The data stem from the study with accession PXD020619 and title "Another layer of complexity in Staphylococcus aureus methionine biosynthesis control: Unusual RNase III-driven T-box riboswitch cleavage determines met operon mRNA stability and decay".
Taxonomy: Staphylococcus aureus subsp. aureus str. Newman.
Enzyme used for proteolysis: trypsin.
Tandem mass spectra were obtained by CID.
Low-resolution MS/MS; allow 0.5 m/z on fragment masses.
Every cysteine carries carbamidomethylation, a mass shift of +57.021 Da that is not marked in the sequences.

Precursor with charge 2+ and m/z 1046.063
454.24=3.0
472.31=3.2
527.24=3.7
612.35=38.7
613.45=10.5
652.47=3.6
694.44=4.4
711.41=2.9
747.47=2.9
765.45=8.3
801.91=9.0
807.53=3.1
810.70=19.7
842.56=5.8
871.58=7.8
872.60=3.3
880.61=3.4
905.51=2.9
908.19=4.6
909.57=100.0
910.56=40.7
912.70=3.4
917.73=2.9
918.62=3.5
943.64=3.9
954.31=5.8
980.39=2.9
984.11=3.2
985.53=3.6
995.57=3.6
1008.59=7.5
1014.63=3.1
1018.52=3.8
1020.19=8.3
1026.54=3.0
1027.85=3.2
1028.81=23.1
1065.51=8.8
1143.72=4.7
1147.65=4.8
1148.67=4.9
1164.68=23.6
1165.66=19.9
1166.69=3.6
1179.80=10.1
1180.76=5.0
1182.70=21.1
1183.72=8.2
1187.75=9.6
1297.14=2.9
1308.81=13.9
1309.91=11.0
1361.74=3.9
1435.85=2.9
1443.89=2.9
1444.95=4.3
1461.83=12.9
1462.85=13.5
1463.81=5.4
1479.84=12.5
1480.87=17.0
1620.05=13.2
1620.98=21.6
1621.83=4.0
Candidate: AIEGTPTIENGVPTVPNVFK[+8.0142] [highly likely]
Modifications: a heavy SILAC label on K20; Formula: C88[13C]6H151N21[15N]2O30; Calculated mass: 2090.1139 Da; Intensity explained: 63%; Backbone bonds with an ion: 7 of 19; Protein: Capsular polysaccharide synthesis enzyme CapF (capF, A0A0H3KDF0); Residues: 183-202; Organism: Staphylococcus aureus
Identified fragments: 454.24 b5-H2O, 472.31 b5, 612.35 y5, 613.45 y5 13C, 652.47 b7-H2O, 694.44 y6-NH3, 765.45 b8-H2O, 810.70 y15²⁺, 909.57 y8, 910.56 y8 13C, 954.31 y18²⁺, 1026.54 b10, 1065.51 b11-H2O or y10, 1164.68 b12-H2O, 1179.80 y11, 1180.76 y11 13C, 1182.70 b12, 1183.72 b12 13C, 1308.81 y12, 1309.91 y12 13C, 1461.83 b15-H2O, 1462.85 b15-NH3, 1463.81 b15-NH3 13C, 1479.84 b15, 1620.05 y15